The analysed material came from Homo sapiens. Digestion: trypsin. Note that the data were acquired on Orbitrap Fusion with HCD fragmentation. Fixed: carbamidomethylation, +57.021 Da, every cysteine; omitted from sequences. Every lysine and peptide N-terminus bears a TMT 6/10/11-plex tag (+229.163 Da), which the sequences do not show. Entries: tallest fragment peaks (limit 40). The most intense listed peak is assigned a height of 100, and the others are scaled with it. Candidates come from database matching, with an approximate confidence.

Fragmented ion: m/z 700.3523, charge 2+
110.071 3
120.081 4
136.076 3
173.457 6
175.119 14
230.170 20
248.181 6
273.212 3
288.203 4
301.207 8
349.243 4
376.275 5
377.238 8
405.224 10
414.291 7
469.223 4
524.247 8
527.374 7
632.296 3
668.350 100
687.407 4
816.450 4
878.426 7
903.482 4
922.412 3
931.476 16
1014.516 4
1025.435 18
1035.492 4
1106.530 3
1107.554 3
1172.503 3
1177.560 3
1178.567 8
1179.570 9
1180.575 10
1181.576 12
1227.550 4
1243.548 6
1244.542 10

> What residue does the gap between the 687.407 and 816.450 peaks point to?
Here the gap is 129.043, a match for glutamate (E) with its residue mass of 129.043.

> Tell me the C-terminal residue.
R = arginine.

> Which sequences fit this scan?
ALLCEDM[Oxidation]FR, 0.99

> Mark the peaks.
m/z 120.081: immonium F
m/z 175.119: y1+
m/z 230.170: tag ion
m/z 273.212: a1+
m/z 301.207: b1+
m/z 405.224: y3-CH4SO+
m/z 414.291: b2+
m/z 469.223: y3+
m/z 527.374: b3+
m/z 668.350: parent-CH4SO++
m/z 687.407: b4+
m/z 816.450: b5+
m/z 903.482: a6+
m/z 922.412: y7-CH4SO+
m/z 931.476: b6+
m/z 1014.516: b7-CH4SO+
m/z 1035.492: y8-CH4SO+

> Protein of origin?
Fatty-acid amide hydrolase 1 (FAAH, O00519), residues 296 to 304.

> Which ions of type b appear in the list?
b1, b2, b3, b4, b5 and b6.